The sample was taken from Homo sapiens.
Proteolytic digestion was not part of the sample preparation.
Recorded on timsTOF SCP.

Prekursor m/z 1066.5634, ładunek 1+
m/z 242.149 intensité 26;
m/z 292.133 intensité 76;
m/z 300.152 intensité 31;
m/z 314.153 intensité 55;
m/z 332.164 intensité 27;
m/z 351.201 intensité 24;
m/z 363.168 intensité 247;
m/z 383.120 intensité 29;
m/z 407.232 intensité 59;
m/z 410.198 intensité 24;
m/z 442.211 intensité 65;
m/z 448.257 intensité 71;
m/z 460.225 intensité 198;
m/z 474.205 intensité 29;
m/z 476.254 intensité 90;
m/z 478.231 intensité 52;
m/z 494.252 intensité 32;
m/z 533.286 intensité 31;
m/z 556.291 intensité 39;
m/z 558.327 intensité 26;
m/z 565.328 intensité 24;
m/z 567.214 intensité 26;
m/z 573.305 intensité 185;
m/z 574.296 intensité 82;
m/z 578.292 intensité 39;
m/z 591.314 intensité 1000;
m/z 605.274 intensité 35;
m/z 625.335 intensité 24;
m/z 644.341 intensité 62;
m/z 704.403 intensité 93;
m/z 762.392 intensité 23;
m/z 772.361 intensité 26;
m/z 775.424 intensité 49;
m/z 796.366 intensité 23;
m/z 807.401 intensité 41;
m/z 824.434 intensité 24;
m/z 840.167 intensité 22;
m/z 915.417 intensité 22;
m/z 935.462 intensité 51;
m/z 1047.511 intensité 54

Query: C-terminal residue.
It is leucine or isoleucine (L/I).

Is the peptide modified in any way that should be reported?
None to report.

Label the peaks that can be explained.
407.23: y3 +FQI, 494.25: y4 +S, 591.31: y5 +P, 704.40: y6 +L, 775.42: y7 +A, 292.13: b2 +YQ, 363.17: b3 +A, 476.25: b4 +L, 573.31: b5 +P, 807.40: b7 +SF, 935.46: b8 +Q, 242.15: y2-18, 574.30: y5-17, 556.29: b5-17, 448.26: a4, 314.15: internal PSF-18, 332.16: internal PSF, 460.23: internal PSFQ

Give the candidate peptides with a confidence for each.
YQALPSFQI (prob. 99%)

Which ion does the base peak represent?
The ion y5 accounts for m/z 591.314: the last 5 residues (PSFQI), charge 1+.

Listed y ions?
y3, y4, y5, y6 and y7.

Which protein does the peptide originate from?
Zinc finger protein 395 (ZNF395, Q9H8N7), residues 410 to 418.